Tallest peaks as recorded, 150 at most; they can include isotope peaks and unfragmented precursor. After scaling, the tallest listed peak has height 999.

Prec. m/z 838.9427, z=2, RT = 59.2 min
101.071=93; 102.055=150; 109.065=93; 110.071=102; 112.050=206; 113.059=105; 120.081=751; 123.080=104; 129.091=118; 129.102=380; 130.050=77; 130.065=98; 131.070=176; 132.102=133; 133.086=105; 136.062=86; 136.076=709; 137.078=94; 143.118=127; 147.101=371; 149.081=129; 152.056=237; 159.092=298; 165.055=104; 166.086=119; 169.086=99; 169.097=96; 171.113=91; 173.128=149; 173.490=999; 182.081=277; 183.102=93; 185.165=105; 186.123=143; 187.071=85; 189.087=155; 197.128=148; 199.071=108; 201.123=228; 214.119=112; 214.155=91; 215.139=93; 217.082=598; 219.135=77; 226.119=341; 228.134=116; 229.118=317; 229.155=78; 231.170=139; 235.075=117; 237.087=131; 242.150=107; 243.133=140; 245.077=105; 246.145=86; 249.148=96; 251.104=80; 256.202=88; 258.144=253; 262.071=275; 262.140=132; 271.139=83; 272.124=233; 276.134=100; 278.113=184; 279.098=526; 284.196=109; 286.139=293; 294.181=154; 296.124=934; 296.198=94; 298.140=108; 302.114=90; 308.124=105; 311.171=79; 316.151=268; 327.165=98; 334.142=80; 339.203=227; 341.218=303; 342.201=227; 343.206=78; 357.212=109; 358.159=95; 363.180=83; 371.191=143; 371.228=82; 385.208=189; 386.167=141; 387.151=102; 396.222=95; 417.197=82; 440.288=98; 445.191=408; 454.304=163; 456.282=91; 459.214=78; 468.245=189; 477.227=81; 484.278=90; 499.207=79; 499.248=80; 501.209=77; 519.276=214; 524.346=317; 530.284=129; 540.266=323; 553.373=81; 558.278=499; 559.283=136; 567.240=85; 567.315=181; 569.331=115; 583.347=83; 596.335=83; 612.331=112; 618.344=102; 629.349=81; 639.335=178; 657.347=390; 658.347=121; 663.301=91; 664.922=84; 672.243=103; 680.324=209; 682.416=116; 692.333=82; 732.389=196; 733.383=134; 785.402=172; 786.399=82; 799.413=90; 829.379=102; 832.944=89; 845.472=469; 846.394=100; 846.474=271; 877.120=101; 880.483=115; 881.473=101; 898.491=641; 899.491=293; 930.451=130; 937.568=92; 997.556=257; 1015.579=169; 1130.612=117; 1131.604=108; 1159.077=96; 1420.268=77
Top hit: SEVELVQLVIDGVNY [50%]; or SEVELVQIVIDGVNY [50%]
Peaks accounted for (first sequence):
101.071 → immonium Q
102.055 → immonium E
136.076 → immonium Y
137.078 → immonium Y 13C
182.081 → y1
189.087 → a2
199.071 → b2-18
217.082 → b2
271.139 → int(GVN)
272.124 → int(DGV)
278.113 → y2-18
279.098 → y2-17
286.139 → int(IDG)
296.124 → y2
298.140 → b3-18
316.151 → b3
341.218 → int(LVQ)
342.201 → int(VEL)
343.206 → int(VEL) 13C
358.159 → int(EVE)
385.208 → int(VIDG)
386.167 → int(DGVN)
417.197 → a4
440.288 → int(VQLV)
445.191 → b4
454.304 → int(LVQL)
530.284 → a5
540.266 → b5-18
558.278 → b5
559.283 → b5 13C
567.240 → y5
629.349 → a6
639.335 → b6-18
657.347 → b6
658.347 → b6 13C
663.301 → y6-17
680.324 → y6
785.402 → b7
786.399 → b7 13C
880.483 → b8-18
898.491 → b8
899.491 → b8 13C
997.556 → b9

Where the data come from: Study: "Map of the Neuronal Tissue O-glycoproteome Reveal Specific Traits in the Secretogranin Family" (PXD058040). The material is from Homo sapiens. Conditions of this sample: strain: SH-SY5Y; material: conditioned culture medium (secretome); genotype: wild type; medium: serum-free RPMI. Proteins were proteolysed with trypsin. Setup: Orbitrap Fusion, HCD.